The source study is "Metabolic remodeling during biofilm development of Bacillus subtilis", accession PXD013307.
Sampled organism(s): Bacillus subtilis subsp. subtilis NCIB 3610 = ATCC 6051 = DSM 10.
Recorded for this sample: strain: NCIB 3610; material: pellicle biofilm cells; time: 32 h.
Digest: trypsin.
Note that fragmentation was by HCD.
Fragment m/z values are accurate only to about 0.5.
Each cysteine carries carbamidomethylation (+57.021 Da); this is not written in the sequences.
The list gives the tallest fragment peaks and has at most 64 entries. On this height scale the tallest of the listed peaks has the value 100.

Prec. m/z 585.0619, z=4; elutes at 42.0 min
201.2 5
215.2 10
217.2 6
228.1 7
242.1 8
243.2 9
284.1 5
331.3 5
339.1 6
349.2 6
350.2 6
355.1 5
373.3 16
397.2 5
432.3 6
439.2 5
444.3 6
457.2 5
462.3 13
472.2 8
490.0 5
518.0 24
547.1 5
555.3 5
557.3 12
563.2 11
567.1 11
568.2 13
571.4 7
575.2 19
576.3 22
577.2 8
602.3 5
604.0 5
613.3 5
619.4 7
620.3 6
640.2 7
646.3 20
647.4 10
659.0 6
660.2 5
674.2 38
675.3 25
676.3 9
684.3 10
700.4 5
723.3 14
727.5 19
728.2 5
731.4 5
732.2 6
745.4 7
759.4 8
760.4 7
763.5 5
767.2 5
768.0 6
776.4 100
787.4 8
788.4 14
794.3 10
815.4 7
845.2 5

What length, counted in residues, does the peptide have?
It has 20 residues.

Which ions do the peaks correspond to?
444.3 y3, 745.4 y6, 373.3 y6^2+, 619.4 y10^2+, 727.5 y12^2+, 575.2 b5, 674.2 b6, 787.4 b7, 557.3 b5-H2O, 242.1 a2, 646.3 a6, 759.4 a7

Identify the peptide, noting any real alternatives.
RLAAYVIPSEETFDTAELRR, 0.99

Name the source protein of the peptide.
Dimodular nonribosomal peptide synthase (dhbF, P45745), residues 1970 to 1989.

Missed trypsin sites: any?
2 skipped, after R1 and R19.

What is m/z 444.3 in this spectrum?
m/z 444.3 is labelled y3, which refers to the last 3 residues (LRR), charge 1+.